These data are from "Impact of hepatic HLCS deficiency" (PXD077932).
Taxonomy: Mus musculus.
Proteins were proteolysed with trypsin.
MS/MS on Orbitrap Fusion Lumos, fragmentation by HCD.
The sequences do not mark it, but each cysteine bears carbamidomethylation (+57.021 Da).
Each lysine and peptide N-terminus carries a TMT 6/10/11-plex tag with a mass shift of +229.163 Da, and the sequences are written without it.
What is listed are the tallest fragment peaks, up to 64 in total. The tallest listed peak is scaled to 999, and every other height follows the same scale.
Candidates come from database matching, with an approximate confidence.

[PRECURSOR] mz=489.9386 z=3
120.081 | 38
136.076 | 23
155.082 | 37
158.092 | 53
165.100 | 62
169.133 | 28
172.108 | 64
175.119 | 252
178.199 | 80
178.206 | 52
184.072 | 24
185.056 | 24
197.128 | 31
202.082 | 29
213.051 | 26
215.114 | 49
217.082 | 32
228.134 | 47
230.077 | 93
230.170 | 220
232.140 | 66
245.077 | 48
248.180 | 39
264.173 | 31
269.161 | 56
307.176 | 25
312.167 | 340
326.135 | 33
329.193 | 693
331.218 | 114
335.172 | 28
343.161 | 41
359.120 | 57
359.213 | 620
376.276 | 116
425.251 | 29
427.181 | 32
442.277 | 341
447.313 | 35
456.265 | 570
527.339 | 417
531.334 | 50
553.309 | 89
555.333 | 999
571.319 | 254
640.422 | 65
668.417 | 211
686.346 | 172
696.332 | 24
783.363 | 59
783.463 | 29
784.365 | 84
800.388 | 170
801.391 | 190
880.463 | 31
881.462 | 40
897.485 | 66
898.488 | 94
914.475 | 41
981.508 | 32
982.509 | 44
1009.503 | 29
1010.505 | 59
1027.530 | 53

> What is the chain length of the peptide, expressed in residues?
11 residues long.

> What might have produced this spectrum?
EPVLNDELPGR
ID confidence: 0.99

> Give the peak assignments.
int(PG) at 155.082, y(1)-17 at 158.092, y(3)^2 at 165.100, int(PV-28) at 169.133, y(1) at 175.119, int(PV) at 197.128, int(ND-28) at 202.082, y(2)-17 at 215.114, int(DE-28) at 217.082, int(LN) at 228.134, int(ND) at 230.077, tag ion at 230.170, y(2) at 232.140, int(DE) at 245.077, y(3)-17 at 312.167, y(3) at 329.193, a(1) at 331.218, int(LND) at 343.161, int(NDE) at 359.120, b(1) at 359.213, y(4)-17 at 425.251, y(4) at 442.277, b(2) at 456.265, a(3) at 527.339, y(5)-18 at 553.309, b(3) at 555.333, y(5) at 571.319, a(4) at 640.422, b(4) at 668.417, y(6) at 686.346, y(7)-17 at 783.363, y(7) at 800.388, b(6)-17 at 880.463, b(6) at 897.485, b(7)-17 at 1009.503

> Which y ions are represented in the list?
y1, y2, y3, y4, y5, y6 and y7.

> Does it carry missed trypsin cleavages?
No missed sites.

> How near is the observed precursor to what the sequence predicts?
+0.5 ppm, based on a calculated m/z of 489.9383.

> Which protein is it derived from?
Flavin-containing monooxygenase 1 (Fmo1, P50285), residues 281 to 291.